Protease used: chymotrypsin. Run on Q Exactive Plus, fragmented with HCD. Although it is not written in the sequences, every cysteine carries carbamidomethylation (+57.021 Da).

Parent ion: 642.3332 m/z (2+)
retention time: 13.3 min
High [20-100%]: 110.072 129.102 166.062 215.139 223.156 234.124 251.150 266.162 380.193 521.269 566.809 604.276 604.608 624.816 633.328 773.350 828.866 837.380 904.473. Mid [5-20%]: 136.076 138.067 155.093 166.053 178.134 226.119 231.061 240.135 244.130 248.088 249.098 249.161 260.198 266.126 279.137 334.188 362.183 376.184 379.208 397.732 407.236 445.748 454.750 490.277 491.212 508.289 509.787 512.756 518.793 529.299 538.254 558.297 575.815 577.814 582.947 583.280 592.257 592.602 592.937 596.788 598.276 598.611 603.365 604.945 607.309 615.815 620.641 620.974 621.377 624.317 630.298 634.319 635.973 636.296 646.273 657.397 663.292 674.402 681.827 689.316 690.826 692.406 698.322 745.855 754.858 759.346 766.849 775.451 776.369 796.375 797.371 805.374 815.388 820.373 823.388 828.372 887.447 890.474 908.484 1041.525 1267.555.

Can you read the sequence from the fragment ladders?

The neutral mass is 1282.652 Da for the 2+ precursor at m/z 642.3332.

y ladder as read from the C-terminus, with water plus a proton (19.018) as the base:
y2 248.088: +229.070 = a gap that could be D + N
y3 376.184: +128.096 = K
y4 491.212: +115.028 = D
y5 592.257: +101.045 = T
y6 663.292: +71.035 = A
y7 776.369: +113.077 = L/I
y8 904.473: +128.104 = K
y9 1041.525: +137.052 = H
Intact peptide (MH+) less the final y ion: 242.13 = a gap that could be E + L/I, or K + N

b series, reading in from the N-terminus, initial value a proton (1.007):
b? 380.193: +379.186 = a gap that this step does not resolve
b? 508.289: +128.096 = K
b? 621.377: +113.088 = L/I
b? 692.406: +71.029 = A
b? 908.484: +216.078 = a gap that could be D + T, or E + S
Beyond the last b ion, up to the whole peptide (MH+, less water): 357.16 = a gap that this step does not resolve

From these steps alone: <242.13>HKLATDK<229.070>. L stands for leucine or isoleucine, which have the same mass.

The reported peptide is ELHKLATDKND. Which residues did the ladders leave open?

EL weighs 242.127, for the gap of 242.13.
ND weighs 229.070, for the gap of 229.070.
Total: 1282.652 Da calculated, 1282.652 Da from the precursor.

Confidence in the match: 99%
Identified fragments: 248.09 -> y(2), 376.18 -> y(3), 491.21 -> y(4), 592.26 -> y(5), 663.29 -> y(6), 776.37 -> y(7), 904.47 -> y(8), 1041.53 -> y(9), 521.27 -> y(9)++, 577.81 -> y(10)++, 380.19 -> b(3), 508.29 -> b(4), 621.38 -> b(5), 692.41 -> b(6), 908.48 -> b(8), 454.75 -> b(8)++, 518.79 -> b(9)++, 575.82 -> b(10)++, 231.06 -> y(2)-NH3, 646.27 -> y(6)-NH3, 759.35 -> y(7)-NH3, 887.45 -> y(8)-NH3, 512.76 -> y(9)-NH3++, 362.18 -> b(3)-H2O, 490.28 -> b(4)-H2O, 603.37 -> b(5)-H2O, 674.40 -> b(6)-H2O, 775.45 -> b(7)-H2O, 890.47 -> b(8)-H2O, 445.75 -> b(8)-H2O++, 509.79 -> b(9)-H2O++, 566.81 -> b(10)-H2O++, 215.14 -> a(2), 633.33 -> precursor-H2O++, 223.16 -> internal LH-CO, 244.13 -> internal DK, 251.15 -> internal LH, 266.16 -> internal HK, 110.07 -> imm. H